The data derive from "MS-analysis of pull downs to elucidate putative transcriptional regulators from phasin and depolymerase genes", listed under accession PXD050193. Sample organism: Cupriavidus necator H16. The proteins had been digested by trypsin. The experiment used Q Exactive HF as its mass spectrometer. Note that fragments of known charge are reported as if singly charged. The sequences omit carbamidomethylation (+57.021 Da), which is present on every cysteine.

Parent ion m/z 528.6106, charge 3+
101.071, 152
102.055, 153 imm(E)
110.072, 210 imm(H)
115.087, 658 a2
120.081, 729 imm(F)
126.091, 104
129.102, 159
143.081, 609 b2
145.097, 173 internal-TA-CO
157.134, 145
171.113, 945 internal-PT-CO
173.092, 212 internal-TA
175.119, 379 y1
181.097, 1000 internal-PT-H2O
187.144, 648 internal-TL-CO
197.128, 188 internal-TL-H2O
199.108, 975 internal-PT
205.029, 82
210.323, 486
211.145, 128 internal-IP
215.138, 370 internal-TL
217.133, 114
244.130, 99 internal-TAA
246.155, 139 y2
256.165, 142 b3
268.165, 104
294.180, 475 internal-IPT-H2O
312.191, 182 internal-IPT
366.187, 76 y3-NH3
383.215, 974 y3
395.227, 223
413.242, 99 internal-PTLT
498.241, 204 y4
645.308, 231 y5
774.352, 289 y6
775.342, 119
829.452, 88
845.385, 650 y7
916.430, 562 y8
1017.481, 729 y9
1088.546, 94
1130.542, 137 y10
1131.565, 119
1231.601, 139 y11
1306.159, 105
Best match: AAIPTLTAAEFDHAR
Probability: 99%
Elemental formula: C70H110N20O22
Calculated monoisotopic mass: 1582.8104 Da
Cleavages seen: 13 of 14
Source protein: Nitrite reductase (nirS, Q0JYW5)
Position in protein: 37-51
Taxon: Cupriavidus necator
Neutral mass: 1582.810 Da
Residues the ladder does not order: none